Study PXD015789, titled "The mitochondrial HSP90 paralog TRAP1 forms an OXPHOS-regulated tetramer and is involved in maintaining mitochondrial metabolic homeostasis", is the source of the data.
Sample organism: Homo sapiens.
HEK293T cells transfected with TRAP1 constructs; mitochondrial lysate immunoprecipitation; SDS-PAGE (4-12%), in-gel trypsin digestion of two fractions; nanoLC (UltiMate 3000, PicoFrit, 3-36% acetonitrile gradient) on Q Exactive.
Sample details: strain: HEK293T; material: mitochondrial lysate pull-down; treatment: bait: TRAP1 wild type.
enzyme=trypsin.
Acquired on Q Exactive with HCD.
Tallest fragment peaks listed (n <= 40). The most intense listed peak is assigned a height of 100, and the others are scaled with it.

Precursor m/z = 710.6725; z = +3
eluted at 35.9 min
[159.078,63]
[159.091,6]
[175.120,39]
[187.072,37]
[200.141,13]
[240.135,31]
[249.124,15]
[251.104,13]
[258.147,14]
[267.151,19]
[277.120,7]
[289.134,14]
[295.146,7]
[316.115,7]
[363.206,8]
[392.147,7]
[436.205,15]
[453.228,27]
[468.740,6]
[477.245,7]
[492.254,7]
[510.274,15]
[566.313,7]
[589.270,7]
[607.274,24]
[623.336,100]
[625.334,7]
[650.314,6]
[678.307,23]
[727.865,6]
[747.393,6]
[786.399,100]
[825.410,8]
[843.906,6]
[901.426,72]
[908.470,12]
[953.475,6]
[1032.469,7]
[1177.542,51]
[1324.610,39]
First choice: DAEKYAKFFEDYGLFMR 0.99
Mods: none
Molecular formula: C100H140N22O28S
Intensity explained: 91%
Bonds covered: 13 of 16
Source protein: Heat shock protein 75 kDa, mitochondrial (TRAP1, Q12931)
Residues: 433-449
Taxon: Homo sapiens
Neutral mass: 2128.996 Da
Order not fixed by the main ion series: D1-A2, F9-E10, F15-M16
Peak identities:
- y1, 175.120
- y3, 453.228
- y4, 566.313
- y5, 623.336
- y6, 786.399
- y7, 901.426
- y9, 1177.542
- y9^2+, 589.270
- y10, 1324.610
- y13^2+, 843.906
- b2, 187.072
- b3, 316.115
- b5, 607.274
- b6, 678.307
- b8, 953.475
- b8^2+, 477.245
- y2-17, 289.134
- y3-17, 436.205
- a2, 159.078
- a6, 650.314
- int. AK, 200.141
- int. EK-18, 240.135
- int. FE-28, 249.124
- int. EK, 258.147
- int. FF-28, 267.151
- int. FE, 277.120
- int. FF, 295.146
- int. KYA, 363.206
- int. FED, 392.147
- int. YAKF, 510.274